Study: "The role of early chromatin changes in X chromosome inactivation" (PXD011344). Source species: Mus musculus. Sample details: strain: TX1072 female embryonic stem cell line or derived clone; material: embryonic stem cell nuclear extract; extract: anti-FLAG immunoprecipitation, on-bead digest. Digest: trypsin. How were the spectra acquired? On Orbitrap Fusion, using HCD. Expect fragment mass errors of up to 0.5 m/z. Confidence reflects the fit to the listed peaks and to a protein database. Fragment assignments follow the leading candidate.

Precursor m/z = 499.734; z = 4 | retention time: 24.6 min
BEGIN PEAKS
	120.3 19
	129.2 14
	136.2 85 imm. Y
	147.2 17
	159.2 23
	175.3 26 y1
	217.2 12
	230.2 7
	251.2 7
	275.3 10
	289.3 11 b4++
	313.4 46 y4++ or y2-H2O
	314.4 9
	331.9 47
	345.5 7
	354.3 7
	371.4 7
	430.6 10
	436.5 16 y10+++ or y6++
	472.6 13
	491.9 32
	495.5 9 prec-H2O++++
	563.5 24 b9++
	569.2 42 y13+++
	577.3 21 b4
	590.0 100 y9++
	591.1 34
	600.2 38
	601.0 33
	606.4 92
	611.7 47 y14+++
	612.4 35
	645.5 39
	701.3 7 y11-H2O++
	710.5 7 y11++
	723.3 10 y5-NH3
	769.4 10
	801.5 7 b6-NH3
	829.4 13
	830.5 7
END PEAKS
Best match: YQREIQGSYMDMYRR, probability 0.99
Elemental formula: C85H130N26O26S2 | Theoretical neutral mass: 1994.9091 Da | Bond coverage: 6 of 14 | Taxon: Mus musculus | Precursor neutral mass: 1994.907 Da | Order not shown by the fragments: R3-E4, I5-Q6, G7-Y9, M10-R14